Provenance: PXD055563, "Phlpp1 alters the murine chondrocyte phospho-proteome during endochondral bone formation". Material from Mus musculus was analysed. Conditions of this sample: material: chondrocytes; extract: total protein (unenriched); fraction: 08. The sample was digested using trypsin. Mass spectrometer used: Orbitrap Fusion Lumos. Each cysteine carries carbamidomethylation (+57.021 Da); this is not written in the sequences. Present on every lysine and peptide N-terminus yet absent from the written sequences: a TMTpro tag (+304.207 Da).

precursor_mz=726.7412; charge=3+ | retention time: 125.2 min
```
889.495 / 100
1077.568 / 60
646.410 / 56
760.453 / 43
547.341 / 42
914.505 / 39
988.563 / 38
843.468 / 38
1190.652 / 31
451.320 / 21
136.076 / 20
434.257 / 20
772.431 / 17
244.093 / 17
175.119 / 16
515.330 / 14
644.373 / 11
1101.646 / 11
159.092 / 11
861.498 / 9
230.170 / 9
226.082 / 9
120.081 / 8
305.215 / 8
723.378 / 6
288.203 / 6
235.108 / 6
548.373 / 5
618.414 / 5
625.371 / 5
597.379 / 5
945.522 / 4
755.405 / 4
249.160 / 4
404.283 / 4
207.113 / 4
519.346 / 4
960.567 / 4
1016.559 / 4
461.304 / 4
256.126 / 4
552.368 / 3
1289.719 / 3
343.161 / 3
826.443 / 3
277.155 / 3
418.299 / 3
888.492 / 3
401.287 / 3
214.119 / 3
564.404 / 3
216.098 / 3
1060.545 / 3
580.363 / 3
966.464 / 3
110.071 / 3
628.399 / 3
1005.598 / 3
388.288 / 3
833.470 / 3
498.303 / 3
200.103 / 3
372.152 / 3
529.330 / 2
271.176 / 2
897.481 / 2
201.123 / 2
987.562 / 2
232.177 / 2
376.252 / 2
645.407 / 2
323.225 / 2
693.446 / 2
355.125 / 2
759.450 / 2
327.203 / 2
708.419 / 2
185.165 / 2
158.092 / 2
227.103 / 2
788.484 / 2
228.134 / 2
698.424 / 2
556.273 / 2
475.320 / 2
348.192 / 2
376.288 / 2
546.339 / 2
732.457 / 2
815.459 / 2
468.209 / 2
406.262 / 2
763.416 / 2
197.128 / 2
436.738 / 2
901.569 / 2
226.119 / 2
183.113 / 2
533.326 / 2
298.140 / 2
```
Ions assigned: 175.119 is y1 +R; 288.203 is y2 +I; 401.287 is y3 +L; 515.330 is y4 +N; 644.373 is y5 +E; 772.431 is y6 +Q; 843.468 is y7 +A; 914.505 is y8 +A; 1077.568 is y9 +Y; 1190.652 is y10 +I; 1289.719 is y11 +V; 434.257 is b1 +E; 547.341 is b2 +L; 646.410 is b3 +V; 760.453 is b4 +N; 889.495 is b5 +E; 988.563 is b6 +V; 1101.646 is b7 +I; 158.092 is y1-NH3; 271.176 is y2-NH3; 498.303 is y4-NH3; 755.405 is y6-NH3; 826.443 is y7-NH3; 897.481 is y8-NH3; 1060.545 is y9-NH3; 529.330 is b2-H2O; 628.399 is b3-H2O; 406.262 is a1; 519.346 is a2; 618.414 is a3; 732.457 is a4; 861.498 is a5; 960.567 is a6; 200.103 is internal-AQ; 207.113 is internal-YA-CO; 214.119 is internal-VN; 216.098 is internal-NE-CO; 226.082 is internal-NE-H2O; 228.134 is internal-NL; 235.108 is internal-YA; 244.093 is internal-NE; 249.160 is internal-IY-CO; 277.155 is internal-IY; 327.203 is internal-LVN; 343.161 is internal-VNE; 348.192 is internal-IYA; 372.152 is internal-QEN; 136.076 is imm(Y); 305.215 is whole tag
Match: ELVNEVIYAAQENLIR
Reliability: confident
Other contenders: none
PTMs: only the fixed ones | Formula: C91[13C]7H161N23[15N]2O30 | Calculated mass: 2177.2017 Da | Mass error: +0.0 ppm | Matched intensity: 80% | Protein: Beta-gamma crystallin domain containing 3 (Crybg3, A0A338P6N4) | Organism: Mus musculus | Residues whose order the peaks leave open: none